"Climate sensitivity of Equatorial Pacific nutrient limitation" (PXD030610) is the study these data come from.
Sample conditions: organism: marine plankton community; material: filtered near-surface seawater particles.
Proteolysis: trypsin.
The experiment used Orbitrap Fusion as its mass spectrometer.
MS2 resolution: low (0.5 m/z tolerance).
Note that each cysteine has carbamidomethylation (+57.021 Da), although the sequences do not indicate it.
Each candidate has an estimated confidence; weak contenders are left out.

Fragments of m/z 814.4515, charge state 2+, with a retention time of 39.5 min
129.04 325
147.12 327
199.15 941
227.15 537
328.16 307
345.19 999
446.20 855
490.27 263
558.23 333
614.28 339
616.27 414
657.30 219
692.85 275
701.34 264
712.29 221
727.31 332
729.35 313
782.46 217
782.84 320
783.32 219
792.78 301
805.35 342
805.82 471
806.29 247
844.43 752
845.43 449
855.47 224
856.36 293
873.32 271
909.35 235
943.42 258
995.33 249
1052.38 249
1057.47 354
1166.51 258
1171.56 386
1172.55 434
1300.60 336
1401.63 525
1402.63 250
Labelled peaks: y1-H2O at 129.04 | y1 at 147.12 | a2 at 199.15 | b2 at 227.15 | b3 at 328.16 | y3 at 345.19 | y4 at 446.20 | y6 at 616.27 | a6 at 657.30 | y13^2 at 701.34 | y7-NH3 at 712.29 | y7 at 729.35 | precursor-H2O^2 at 805.82 | y8 at 844.43 | y8+i at 845.43 | y9 at 943.42 | b9-NH3 at 995.33 | y10 at 1057.47 | y11 at 1171.56 | y12 at 1300.60 | y13 at 1401.63 | y13+i at 1402.63
Suggested sequence: ILTENNVDIAVTPTK [almost certain, 99%]
Elemental formula: C71H122N18O25; Precursor mass error: +3.4 ppm; Explained intensity: 65%; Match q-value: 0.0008; Observed mass: 1626.888 Da; Order not shown by the fragments: A10-V11, P13-T14